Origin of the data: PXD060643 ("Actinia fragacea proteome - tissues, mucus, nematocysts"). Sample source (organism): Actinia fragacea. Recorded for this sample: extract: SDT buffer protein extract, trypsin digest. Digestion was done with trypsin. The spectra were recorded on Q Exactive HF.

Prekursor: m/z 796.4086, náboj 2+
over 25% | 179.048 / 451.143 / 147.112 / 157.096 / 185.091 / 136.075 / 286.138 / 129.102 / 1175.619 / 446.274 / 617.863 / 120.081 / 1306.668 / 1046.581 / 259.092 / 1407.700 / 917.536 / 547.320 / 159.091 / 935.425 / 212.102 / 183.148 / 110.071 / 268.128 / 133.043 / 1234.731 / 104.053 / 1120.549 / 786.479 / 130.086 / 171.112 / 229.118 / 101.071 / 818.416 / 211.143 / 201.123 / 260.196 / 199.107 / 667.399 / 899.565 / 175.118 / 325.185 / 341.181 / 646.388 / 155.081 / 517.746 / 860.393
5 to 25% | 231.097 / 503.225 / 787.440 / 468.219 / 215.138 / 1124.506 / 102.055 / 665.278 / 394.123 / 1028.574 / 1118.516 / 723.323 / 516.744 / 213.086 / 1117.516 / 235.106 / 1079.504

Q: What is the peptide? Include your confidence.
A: SPTMEEGTIVTWLK - very strong

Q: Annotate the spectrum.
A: 102.06 (imm. E), 104.05 (imm. M), 129.10 (y1-H2O), 130.09 (y1-NH3), 147.11 (y1), 157.10 (a2), 159.09 (imm. W), 185.09 (b2), 260.20 (y2), 268.13 (b3-H2O), 286.14 (b3), 446.27 (y3), 547.32 (y4), 646.39 (y5), 917.54 (y8), 1028.57 (y9-H2O), 1046.58 (y9), 1175.62 (y10), 1306.67 (y11), 1407.70 (y12)

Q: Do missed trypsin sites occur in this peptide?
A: Count: 0.

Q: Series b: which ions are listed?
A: b2 and b3.

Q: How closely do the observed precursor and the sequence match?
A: Theoretical m/z = 796.4054, thus error = +4.0 ppm.

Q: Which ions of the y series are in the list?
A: y1, y2, y3, y4, y5, y8, y9, y10, y11 and y12.